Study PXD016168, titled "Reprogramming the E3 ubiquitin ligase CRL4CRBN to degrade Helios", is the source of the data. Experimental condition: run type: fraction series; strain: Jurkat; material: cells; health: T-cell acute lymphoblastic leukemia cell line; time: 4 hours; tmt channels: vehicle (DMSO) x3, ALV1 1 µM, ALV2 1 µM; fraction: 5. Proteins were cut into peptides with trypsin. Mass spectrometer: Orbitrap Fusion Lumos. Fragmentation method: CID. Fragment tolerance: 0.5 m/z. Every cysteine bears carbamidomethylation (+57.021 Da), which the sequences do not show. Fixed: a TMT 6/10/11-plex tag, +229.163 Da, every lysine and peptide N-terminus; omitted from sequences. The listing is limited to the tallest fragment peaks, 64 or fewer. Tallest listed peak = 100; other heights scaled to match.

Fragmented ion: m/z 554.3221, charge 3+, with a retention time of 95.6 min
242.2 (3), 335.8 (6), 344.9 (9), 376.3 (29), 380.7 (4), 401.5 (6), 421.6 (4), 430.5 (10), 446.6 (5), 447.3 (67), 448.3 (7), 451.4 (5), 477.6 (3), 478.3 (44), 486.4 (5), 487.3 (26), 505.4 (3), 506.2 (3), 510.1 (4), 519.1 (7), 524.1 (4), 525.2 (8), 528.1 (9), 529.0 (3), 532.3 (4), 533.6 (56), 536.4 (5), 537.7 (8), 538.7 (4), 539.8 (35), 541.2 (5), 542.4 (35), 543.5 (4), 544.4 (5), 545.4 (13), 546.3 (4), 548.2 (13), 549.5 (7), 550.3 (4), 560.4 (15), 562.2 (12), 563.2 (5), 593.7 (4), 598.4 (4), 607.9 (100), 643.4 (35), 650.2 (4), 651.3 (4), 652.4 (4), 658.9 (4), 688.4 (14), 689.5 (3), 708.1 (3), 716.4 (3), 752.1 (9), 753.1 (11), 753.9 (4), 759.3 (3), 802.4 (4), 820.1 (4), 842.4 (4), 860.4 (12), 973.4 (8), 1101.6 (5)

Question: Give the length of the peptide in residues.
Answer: Number of residues: 11.

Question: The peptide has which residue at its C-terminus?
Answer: Lysine, i.e. K.

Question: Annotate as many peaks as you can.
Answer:
| m/z | ion |
|---|---|
| 376.3 | y1 |
| 447.3 | y2 |
| 560.4 | y3 |
| 688.4 | y4 |
| 658.9 | y10²⁺ |
| 759.3 | b5 |
| 860.4 | b6 |
| 430.5 | b6²⁺ |
| 973.4 | b7 |
| 1101.6 | b8 |
| 607.9 | b9²⁺ |
| 643.4 | b10²⁺ |
| 842.4 | b6-H2O |
| 344.9 | y4²⁺ or b4²⁺ |
| 478.3 | b7-H2O²⁺ or y7-H2O²⁺ |
| 487.3 | y7²⁺ or b7²⁺ |
| 542.4 | y3-H2O or b8-H2O²⁺ |
| 548.2 | p-H2O³⁺ |
| 448.3 | y2 isotope |
| 689.5 | y4 isotope |

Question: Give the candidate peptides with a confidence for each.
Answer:
- DEVDATLQIAK: 99%

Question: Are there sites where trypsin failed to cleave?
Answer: No missed cleavages.